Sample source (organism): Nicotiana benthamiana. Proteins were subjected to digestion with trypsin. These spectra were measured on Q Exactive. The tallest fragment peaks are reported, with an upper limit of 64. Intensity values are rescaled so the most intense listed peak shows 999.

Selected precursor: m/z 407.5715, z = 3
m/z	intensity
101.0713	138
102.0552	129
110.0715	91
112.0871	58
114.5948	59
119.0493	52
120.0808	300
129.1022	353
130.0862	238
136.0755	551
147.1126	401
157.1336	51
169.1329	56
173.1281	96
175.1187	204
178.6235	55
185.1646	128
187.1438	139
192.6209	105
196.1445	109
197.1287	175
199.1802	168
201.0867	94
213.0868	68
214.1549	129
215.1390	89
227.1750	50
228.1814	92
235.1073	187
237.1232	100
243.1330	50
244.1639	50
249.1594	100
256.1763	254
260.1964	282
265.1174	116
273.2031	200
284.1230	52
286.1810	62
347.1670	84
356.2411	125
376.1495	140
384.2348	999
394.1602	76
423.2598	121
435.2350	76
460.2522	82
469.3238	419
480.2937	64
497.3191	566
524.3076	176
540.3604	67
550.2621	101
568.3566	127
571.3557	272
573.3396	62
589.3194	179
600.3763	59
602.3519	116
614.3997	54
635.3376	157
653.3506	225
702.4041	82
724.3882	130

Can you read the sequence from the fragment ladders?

The precursor at m/z 407.5715, charge 3+, has a neutral mass of 1219.693 Da.

Beginning at water plus a proton (19.018), read the y ions from the C-terminus:
y1 147.1126: +128.0948 = K
y2 260.1964: +113.0838 = L/I
y3 423.2598: +163.0634 = Y
y4 524.3076: +101.0478 = T
y5 653.3506: +129.0430 = E
y6 724.3882: +71.0376 = A
Interval from the last y ion to the full peptide (MH+): 496.31 = residues left unassigned

The b-ion series, read from the N-terminus, with a start of 1.007 (one proton):
b2 256.1763: +255.1690 = a gap that could be R + V
b3 384.2348: +128.0585 = Q
b4 497.3191: +113.0843 = L/I
b5 568.3566: +71.0375 = A

From these steps alone: <gap 255.1690>QLAETYLK. L is written for L/I.

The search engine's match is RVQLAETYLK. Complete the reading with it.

RV accounts for the 255.1690 gap (calc. 255.170).
Calculated mass 1219.692 Da; observed 1219.693 Da.

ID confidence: 0.99
Peak assignments: b3 at 384.2348; b4 at 497.3191; Imm-Y at 136.0755; a4 at 469.3238; y1 at 147.1126; y1-H2O at 129.1022; b2-NH3++ at 120.0808; y2 at 260.1964; b2 at 256.1763; y1-NH3 at 130.0862; y5 at 653.3506; y4 at 524.3076; y5-H2O at 635.3376; int. ETY-H2O at 376.1495; Imm-Q at 101.0713; y6 at 724.3882; Imm-E at 102.0552; b5 at 568.3566; a3 at 356.2411; y3 at 423.2598; int. TY at 265.1174; b3++ at 192.6209; int. TY-CO at 237.1232; int. AE at 201.0867; a2 at 228.1814; int. ETY at 394.1602; a5 at 540.3604; b4-NH3 at 480.2937; Imm-R-NH3 at 112.0871